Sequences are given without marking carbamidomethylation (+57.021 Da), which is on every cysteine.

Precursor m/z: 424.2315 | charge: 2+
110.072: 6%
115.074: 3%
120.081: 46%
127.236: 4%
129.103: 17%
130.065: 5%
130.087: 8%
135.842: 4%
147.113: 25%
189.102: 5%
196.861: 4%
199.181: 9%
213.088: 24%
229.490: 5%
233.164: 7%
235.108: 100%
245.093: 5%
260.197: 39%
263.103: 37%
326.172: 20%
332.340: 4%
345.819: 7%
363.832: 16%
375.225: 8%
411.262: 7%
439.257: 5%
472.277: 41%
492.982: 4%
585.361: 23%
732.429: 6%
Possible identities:
1. DFIPVEK	0.50
2. DFLPVEK	0.50
These differ only by I and L, which have the same mass.
Precursor neutral mass: 846.448 Da
Identified fragments for the first candidate:
120.08 → F immonium
129.10 → y1-H2O
130.09 → y1-NH3
147.11 → y1
235.11 → a2
245.09 → b2-H2O
263.10 → b2
326.17 → int(PVE)
375.23 → y3
439.26 → int(IPVE)
472.28 → y4
585.36 → y5
732.43 → y6

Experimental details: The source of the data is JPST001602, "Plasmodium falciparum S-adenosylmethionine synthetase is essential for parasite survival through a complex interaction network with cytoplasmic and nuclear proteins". Recorded for this sample: organism: Plasmodium falciparum; strain: NF54; extract: streptavidin pull-down of biotinylated proteins; method: nanoLC-MS/MS Orbitrap Exploris 480 DDA positive mode. The proteins were cleaved with trypsin. For these spectra the fragmentation method was HCD.